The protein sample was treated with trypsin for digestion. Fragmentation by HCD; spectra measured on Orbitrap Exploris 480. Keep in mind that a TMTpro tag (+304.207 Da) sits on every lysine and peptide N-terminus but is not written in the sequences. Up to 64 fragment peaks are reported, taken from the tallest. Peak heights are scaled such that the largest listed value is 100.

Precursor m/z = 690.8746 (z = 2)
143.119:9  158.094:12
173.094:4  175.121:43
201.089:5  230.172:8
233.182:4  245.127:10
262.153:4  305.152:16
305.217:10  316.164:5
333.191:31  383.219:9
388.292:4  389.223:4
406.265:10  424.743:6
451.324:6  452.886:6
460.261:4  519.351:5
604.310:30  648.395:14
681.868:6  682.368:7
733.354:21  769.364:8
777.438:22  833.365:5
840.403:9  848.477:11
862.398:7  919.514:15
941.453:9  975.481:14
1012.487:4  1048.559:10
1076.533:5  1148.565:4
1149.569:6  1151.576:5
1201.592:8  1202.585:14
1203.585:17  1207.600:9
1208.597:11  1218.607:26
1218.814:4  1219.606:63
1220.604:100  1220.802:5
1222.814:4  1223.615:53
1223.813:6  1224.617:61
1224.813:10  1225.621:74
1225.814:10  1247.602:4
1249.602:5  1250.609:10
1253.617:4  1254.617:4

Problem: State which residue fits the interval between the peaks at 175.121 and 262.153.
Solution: Gap 87.032: serine (S), residue mass 87.032.

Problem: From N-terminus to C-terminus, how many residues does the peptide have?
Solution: Residue count: 10.

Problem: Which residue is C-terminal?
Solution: Arginine, symbol R.

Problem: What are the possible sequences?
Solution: TLEEAAEASR - 99%

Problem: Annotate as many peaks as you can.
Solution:
158.094  y1-NH3
175.121  y1
245.127  y2-NH3
262.153  y2
305.217  tag ion
316.164  y3-NH3
333.191  y3
406.265  b1
519.351  b2
604.310  y6
648.395  b3
681.868  parent-H2O²⁺
682.368  parent-H2O²⁺ 13C
733.354  y7
777.438  b4
848.477  b5
862.398  y8
919.514  b6
975.481  y9
1048.559  b7

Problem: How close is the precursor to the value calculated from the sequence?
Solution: Expected m/z 690.8681; deviation +9.4 ppm.